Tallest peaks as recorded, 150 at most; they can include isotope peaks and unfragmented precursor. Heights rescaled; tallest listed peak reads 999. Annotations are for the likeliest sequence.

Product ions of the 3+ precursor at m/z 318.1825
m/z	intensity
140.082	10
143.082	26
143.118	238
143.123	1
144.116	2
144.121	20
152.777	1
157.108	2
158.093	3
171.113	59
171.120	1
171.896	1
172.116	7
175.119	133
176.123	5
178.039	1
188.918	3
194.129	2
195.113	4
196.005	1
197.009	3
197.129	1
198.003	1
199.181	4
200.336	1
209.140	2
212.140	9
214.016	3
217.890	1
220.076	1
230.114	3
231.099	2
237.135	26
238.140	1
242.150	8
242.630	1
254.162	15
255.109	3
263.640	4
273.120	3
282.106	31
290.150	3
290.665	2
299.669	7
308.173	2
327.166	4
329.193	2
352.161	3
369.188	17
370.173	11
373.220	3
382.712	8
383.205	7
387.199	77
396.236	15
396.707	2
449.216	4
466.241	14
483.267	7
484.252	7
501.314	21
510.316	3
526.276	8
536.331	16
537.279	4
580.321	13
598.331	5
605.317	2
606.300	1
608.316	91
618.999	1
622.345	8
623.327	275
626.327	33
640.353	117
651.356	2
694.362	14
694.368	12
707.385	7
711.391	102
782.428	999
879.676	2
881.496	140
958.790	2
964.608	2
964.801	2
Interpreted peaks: y7 782.428, y5-NH3 623.327, a2 143.118, y8 881.496, y1 175.119, y5 640.353, y6 711.391, y3 387.199, b2 171.113, internal-AA 143.082, a2 isotope 144.121, y3-H2O 369.188, internal-PR 254.162, internal-AAPR 396.236, y6-NH3 694.362, internal-PRPD 466.241, y3-NH3 370.173, y7-H2O++ 382.712, b3 242.150, y4-NH3 526.276, y5-H2O 622.345, y7-NH3++ 383.205, b2 isotope 172.116, y1 isotope 176.123, y4-NH3++ 263.640, y1-NH3 158.093, y2-NH3 273.120, y2 290.150, y1-H2O 157.108
Top hit: AVAAPRPDR (prob. 0.99)
Formula: C40H69N15O12; Calculated monoisotopic mass: 951.5250 Da; Precursor error: +0.7 ppm; Intensity explained: 86%; Cleavages seen: 7 of 8; Measured neutral mass: 951.526 Da

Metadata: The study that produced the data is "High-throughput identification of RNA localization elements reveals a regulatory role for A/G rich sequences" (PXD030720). Sample from Mus musculus. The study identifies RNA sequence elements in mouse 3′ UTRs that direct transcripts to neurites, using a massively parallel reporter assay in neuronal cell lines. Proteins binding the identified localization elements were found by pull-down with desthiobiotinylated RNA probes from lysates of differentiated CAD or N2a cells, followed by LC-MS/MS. Experimental condition: material: RNA pull-down eluate from differentiated neuronal cell lysate; extract: desthiobiotinylated RNA affinity purification. Peptides were produced with trypsin as the protease. Mass spectrometer: Q Exactive HF. Fragment peaks have been charge-reduced to 1+ wherever their charge could be determined.